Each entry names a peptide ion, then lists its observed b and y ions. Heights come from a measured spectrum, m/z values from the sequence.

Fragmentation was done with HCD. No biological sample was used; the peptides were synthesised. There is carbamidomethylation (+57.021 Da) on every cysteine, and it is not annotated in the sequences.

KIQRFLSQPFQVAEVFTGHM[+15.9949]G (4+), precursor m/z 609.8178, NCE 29
223.075; 0.07 y2 / 259.605; 0.02 y5++ / 333.139; 0.12 y6++ / 360.134; 0.12 y3 / 382.673; 0.02 y7++ /
415.908; 0.03 b10+++ / 417.155; 0.28 y4 / 458.594; 0.16 b11+++ / 491.617; 0.09 b12+++ / 501.298; 0.31 b8++ /
515.296; 0.09 b13+++ / 518.203; 0.40 y5 / 549.825; 0.17 b9++ / 558.310; 0.05 b14+++ / 623.359; 0.40 b10++ /
665.271; 0.71 y6 / 687.388; 1.00 b11++ / 736.922; 0.53 b12++ / 764.340; 0.17 y7 / 772.441; 0.33 b13++ /
786.498; 0.03 b6 / 836.962; 0.48 b14++ / 886.496; 0.12 b15++ / 893.382; 0.17 y8 / 964.419; 0.07 y9 /
1001.589; 0.14 b8 / 1063.488; 0.03 y10

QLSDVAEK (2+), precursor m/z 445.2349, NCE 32
147.113; 0.42 y1 / 242.150; 0.10 b2 / 276.155; 0.30 y2 / 324.664; 0.05 y6++ / 329.182; 0.03 b3 /
347.193; 0.56 y3 / 446.261; 0.56 y4 / 543.277; 0.04 b5 / 561.288; 0.28 y5 / 648.320; 1.00 y6 /
743.357; 0.06 b7 / 761.404; 0.15 y7

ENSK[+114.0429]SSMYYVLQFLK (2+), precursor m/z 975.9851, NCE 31
147.113; 0.15 y1 / 244.093; 0.10 b2 / 260.197; 0.20 y2 / 331.125; 0.05 b3 / 407.265; 0.44 y3 /
535.324; 0.35 y4 / 573.263; 0.07 b4 / 602.751; 0.03 b9++ / 648.408; 0.55 y5 / 747.327; 0.05 b6 /
747.476; 0.32 y6 / 810.926; 0.16 y12++ / 854.442; 0.18 y13++ / 910.540; 0.48 y7 / 1041.431; 0.04 b8 /
1073.603; 0.62 y8 / 1204.643; 0.32 y9 / 1291.676; 0.58 y10 / 1303.562; 0.06 b10 / 1378.708; 1.00 y11 /
1620.845; 0.04 y12